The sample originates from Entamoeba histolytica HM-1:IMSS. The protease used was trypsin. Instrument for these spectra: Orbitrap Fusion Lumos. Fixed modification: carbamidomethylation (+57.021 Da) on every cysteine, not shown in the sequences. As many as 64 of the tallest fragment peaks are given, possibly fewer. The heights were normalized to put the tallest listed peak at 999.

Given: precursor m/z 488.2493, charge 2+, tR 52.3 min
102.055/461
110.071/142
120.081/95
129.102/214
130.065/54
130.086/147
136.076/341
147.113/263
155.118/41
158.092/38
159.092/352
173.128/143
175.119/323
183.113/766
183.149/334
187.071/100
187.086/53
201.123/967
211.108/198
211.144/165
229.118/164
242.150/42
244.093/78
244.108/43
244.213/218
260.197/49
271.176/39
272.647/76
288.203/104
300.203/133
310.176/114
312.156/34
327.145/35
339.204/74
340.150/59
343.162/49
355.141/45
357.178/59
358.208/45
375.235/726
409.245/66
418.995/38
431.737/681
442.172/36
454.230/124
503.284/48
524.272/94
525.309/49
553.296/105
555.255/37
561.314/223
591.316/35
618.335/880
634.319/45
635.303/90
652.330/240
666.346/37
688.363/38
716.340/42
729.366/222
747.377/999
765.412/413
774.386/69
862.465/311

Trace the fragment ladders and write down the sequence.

Neutral precursor mass: 974.484 Da, from m/z 488.2493 at charge 2+.

Start at 19.018 (water plus a proton) and follow the y series from the C-terminus:
y1 175.119: +156.101 = R
y2 288.203: +113.084 = L/I
y3 375.235: +87.032 = S
y4 561.314: +186.079 = W
y5 618.335: +57.021 = G
y6 747.377: +129.042 = E
What remains between the final y ion and the whole peptide (MH+)? 228.11 = a gap that could be D + L/I, or E + V

That gives <gap 228.11>EGWSLR; these steps do not settle the rest. Each L may be isoleucine.

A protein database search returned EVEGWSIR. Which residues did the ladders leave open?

EV weighs 228.111, for the gap of 228.11.
Total: 974.482 Da calculated, 974.484 Da from the precursor.

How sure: very strong, 99%
Peak annotations: a1 = 102.055; y1-NH3 = 158.092; imm W = 159.092; y1 = 175.119; int EG = 187.071; a2 = 201.123; b2-H2O = 211.108; b2 = 229.118; int GW = 244.108; y2-NH3 = 271.176; y4-NH3^2 = 272.647; y2 = 288.203; b3-H2O = 340.150; y3-NH3 = 358.208; y3 = 375.235; y4 = 561.314; y5 = 618.335; y6-H2O = 729.366; y6 = 747.377